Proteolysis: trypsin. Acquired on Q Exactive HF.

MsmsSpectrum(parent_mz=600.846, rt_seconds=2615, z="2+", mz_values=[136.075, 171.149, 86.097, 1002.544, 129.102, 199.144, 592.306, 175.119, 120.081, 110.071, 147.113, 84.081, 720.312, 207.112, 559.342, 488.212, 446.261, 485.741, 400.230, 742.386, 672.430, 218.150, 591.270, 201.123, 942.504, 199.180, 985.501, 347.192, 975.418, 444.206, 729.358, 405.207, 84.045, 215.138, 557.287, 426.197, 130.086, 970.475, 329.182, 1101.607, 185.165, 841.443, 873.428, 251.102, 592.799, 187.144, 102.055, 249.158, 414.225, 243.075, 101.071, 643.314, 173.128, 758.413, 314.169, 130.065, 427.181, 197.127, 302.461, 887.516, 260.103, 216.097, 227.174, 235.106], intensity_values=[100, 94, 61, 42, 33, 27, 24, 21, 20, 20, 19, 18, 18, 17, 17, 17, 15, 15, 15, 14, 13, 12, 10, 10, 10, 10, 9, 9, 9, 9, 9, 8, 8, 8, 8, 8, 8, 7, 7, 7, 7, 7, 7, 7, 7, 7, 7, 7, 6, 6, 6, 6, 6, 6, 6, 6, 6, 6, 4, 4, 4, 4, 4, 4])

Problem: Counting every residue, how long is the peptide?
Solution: 11 residues in total.

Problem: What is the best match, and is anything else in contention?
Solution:
- VVDNTIIVEAK | high

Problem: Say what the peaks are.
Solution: 84.045 [immonium E-H2O], 84.081 [immonium K-NH3], 86.097 [immonium L/I], 102.055 [immonium E], 129.102 [y_1-H2O], 130.086 [y_1-NH3], 147.113 [y_1], 171.149 [a_2], 199.144 [b_2], 201.123 [y_2-NH3], 218.150 [y_2], 314.169 [b_3], 329.182 [y_3-H2O], 347.192 [y_3], 444.206 [internal DNTI], 446.261 [y_4], 559.342 [y_5], 672.430 [y_6], 887.516 [y_8], 1002.544 [y_9], 1101.607 [y_10]

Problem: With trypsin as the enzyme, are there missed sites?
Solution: Missed sites: 0.